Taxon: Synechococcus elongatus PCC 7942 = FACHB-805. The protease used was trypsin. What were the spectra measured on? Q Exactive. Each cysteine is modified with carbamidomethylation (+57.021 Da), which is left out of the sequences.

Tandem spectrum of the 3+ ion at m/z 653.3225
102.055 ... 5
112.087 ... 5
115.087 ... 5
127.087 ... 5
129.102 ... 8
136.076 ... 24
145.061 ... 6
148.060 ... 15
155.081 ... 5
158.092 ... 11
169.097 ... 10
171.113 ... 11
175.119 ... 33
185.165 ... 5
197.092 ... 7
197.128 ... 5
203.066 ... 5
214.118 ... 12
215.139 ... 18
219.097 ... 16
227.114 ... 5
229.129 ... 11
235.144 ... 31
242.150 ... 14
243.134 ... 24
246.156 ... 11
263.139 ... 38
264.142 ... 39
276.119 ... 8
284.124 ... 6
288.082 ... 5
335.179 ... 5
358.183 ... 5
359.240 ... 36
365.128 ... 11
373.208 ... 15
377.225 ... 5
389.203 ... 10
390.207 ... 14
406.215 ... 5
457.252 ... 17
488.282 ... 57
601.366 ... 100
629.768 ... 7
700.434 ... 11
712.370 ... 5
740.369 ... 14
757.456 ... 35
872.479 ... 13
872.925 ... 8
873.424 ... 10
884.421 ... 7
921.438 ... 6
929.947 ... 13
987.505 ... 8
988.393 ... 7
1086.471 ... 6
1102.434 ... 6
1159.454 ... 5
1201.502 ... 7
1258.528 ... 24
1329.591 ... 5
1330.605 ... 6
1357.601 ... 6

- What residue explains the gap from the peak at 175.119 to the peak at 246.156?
  Gap 71.037: alanine (A), residue mass 71.037.

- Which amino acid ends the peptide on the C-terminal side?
  Arginine [R].

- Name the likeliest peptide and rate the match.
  {"VNSRPGESGSDDGVIELAR": "99%"}

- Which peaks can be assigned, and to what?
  {"102.055": "imm(E)", "112.087": "imm(R-NH3)", "127.087": "PG-CO internal", "145.061": "SG internal", "155.081": "PG internal", "158.092": "y1-NH3", "175.119": "y1", "197.092": "b2-NH3", "203.066": "SD internal", "214.118": "b2", "215.139": "IE-CO internal", "229.129": "b4^2", "243.134": "IE internal", "246.156": "y2", "284.124": "b3-NH3", "288.082": "DDG internal", "358.183": "NSR internal", "359.240": "y3", "457.252": "b4", "488.282": "y4", "601.366": "y5", "629.768": "b13^2", "700.434": "y6", "712.370": "a7", "740.369": "b7", "757.456": "y7", "872.479": "y8", "872.925": "y17^2", "873.424": "y17^2+i", "884.421": "b9", "921.438": "y18-NH3^2", "929.947": "y18^2", "987.505": "y9", "1086.471": "b11", "1201.502": "b12", "1258.528": "b13", "1330.605": "y13-NH3", "1357.601": "b14"}

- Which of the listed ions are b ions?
  b2, b4, b7, b9, b11, b12, b13 and b14.